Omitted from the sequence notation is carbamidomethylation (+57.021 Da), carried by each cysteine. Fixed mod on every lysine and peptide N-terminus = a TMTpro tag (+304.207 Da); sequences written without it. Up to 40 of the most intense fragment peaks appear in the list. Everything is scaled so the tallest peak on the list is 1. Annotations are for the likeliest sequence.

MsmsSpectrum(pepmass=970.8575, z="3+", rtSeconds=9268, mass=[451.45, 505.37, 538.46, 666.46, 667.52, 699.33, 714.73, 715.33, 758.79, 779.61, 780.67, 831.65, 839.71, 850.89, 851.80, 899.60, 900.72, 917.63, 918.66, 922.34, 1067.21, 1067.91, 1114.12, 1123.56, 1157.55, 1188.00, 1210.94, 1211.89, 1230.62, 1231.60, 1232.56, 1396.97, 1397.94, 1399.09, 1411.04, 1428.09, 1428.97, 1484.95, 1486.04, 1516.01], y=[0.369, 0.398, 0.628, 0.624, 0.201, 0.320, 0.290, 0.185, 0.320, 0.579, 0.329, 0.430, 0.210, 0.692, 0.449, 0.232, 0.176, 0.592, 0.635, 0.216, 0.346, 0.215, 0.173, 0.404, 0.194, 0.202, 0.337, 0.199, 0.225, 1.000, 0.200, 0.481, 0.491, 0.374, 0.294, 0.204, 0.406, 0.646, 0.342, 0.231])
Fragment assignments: 850.89 (y5 or y12(2+)), 538.46 (y2), 666.46 (y3), 917.63 (b6), 779.61 (y4), 1397.94 (b10 M+1), 1396.97 (b10), 1123.56 (b18(2+)), 505.37 (b2), 451.45 (y1), 1210.94 (b9), 780.67 (y4 M+1), 699.33 (b10(2+)), 714.73 (y10(2+)), 899.60 (b6-H2O), 1230.62 (b20(2+)), 1428.09 (y10), 667.52 (y3 M+1), 1211.89 (b9 M+1), 715.33 (b4), 1114.12 (b18-H2O(2+))
Sequence: VTPIDSPPVWSPEGYMALQSK
Confidence: confident, 99%
Modifications: only the fixed ones
Elemental formula: C121[13C]14H210N26[15N]4O38S
Monoisotopic mass: 2909.5494 Da
Precursor error: +0.4 ppm
Matched intensity: 54%
Bonds covered: 10 of 20
Source protein: Protein PRRC2B (PRRC2B, Q5JSZ5)
Residues: 735-755

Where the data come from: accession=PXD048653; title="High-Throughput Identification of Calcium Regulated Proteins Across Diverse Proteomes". The sample material stems from Homo sapiens. HEK293T lysate mixed with EGTA, CaCl2, MgCl2 or both, heated 42-62 °C, soluble fraction collected; reduced, alkylated, SP3 cleanup, LysC/trypsin digestion, TMTpro labelling, fractionation; Orbitrap Eclipse LC-MS/MS. The proteins underwent trypsin digestion. Spectra were recorded on Orbitrap Eclipse using CID fragmentation. The fragment scans are low resolution (about ±0.5 m/z).